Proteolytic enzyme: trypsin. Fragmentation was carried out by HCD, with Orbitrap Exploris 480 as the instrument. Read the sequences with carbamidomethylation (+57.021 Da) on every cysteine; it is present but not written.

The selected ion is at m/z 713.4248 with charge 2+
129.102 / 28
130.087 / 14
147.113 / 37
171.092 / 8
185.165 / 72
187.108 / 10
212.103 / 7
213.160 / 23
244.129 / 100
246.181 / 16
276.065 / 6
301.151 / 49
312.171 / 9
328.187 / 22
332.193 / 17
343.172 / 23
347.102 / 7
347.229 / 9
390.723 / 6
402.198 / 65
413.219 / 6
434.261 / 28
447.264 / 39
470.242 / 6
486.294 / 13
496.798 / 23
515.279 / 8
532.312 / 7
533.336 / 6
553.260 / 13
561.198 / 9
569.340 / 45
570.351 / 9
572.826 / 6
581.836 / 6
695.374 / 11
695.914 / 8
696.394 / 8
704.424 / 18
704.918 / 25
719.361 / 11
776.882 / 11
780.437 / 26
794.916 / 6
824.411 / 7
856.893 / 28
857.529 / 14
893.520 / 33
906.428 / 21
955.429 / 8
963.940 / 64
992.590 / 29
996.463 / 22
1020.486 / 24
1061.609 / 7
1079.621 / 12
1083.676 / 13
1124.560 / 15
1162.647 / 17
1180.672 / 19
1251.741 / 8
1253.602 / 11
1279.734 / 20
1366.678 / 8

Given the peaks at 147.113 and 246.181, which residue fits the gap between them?
gap=99.068; residue=valine (V); residue mass=99.068

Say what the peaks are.
| m/z | ion |
|---|---|
| 147.113 | y1 |
| 246.181 | y2 |
| 347.229 | y3 |
| 434.261 | y4 |
| 1083.676 | y10 |
| 343.172 | b3 |
| 569.340 | b5 |
| 780.437 | b7 |
| 390.723 | b7^2 |
| 893.520 | b8 |
| 447.264 | b8^2 |
| 992.590 | b9 |
| 496.798 | b9^2 |
| 1079.621 | b10 |
| 1180.672 | b11 |
| 1279.734 | b12 |
| 129.102 | y1-18 |
| 130.087 | y1-17 |
| 1251.741 | y12-18 |
| 1061.609 | b10-18 |
| 581.836 | b11-18^2 |
| 704.424 | parent-18^2 |
| 704.918 | parent-17^2 |

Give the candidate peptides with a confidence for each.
{"RADLIPNLVSTVK": "99%"}
Probably mixed in: VLDVCDALEKGDYETVGQK, 3+, precursor 713.68. Ions: b2 213.160, b3 328.187, y3 332.193, y5 532.312, y7 824.411, y9 996.463, y10 1124.560, y11 1253.602, y12 1366.678